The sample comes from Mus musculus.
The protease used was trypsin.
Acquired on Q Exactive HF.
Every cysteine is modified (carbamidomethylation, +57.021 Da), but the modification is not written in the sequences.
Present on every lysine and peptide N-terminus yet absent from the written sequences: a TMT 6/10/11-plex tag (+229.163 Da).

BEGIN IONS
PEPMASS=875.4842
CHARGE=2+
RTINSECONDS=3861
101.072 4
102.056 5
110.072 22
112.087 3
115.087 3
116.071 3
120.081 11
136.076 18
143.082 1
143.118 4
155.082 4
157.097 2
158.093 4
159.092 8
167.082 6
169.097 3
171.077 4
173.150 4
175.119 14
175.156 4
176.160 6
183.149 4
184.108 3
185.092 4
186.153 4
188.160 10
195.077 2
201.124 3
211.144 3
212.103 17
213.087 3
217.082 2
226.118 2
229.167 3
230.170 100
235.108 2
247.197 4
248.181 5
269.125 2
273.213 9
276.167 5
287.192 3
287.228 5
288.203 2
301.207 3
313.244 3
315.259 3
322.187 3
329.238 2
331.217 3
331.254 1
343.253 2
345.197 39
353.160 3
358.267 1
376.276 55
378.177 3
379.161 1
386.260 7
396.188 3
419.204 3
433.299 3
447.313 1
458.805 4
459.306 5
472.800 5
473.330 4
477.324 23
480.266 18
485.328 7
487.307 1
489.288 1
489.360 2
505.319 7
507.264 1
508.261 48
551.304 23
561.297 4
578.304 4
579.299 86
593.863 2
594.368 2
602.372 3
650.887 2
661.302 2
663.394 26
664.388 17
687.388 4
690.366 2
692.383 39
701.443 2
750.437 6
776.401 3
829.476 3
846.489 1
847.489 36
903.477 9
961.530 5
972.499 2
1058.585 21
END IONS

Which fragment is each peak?
| m/z | ion |
|---|---|
| 376.276 | y1 +K |
| 477.324 | y2 +T |
| 750.437 | y4 +SW |
| 847.489 | y5 +P |
| 961.530 | y6 +N |
| 1058.585 | y7 +P |
| 345.197 | b1 +D |
| 508.261 | b2 +Y |
| 579.299 | b3 +A |
| 692.383 | b4 +L |
| 903.477 | b6 +PN |
| 358.267 | y1-H2O |
| 829.476 | y5-H2O |
| 480.266 | a2 |
| 551.304 | a3 |
| 664.388 | a4 |
| 157.097 | internal PS-CO |
| 167.082 | internal PS-H2O |
| 183.149 | internal LP-CO |
| 184.108 | internal PN-CO |
| 185.092 | internal PS |
| 211.144 | internal LP |
| 212.103 | internal PN |
| 235.108 | internal YA |
| 396.188 | internal PNPS |
| 136.076 | imm. Y |
| 159.092 | imm. W |
| 230.170 | intact tag |

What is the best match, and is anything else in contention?
DYALPNPSWTK
Conf.: confident
Other contenders: none

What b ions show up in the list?
b1, b2, b3, b4 and b6.

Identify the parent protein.
Acyl-coenzyme A thioesterase THEM4 (Them4, Q3UUI3), residues 36 to 46.